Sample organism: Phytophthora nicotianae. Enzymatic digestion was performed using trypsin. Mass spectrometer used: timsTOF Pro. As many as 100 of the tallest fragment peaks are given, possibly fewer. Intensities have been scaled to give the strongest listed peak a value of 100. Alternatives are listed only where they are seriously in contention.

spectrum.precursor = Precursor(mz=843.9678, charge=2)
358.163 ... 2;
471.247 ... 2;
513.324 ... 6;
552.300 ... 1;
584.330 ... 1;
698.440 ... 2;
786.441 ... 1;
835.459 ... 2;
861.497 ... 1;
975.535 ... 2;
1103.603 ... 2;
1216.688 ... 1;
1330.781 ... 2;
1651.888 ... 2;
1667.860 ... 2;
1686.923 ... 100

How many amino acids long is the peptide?
A total of 14 residues.

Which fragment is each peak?
ion	m/z
b3+	358.163
b4+	471.247
y4+	513.324
y9++	552.300
b5+	584.330
y6+	698.440
y13++	786.441
precursor-NH3++	835.459
y7+	861.497
y8+	975.535
y9+	1103.603
y10+	1216.688
precursor+	1686.923

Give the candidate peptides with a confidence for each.
1. DIELLQNYGKPLQR | 0.99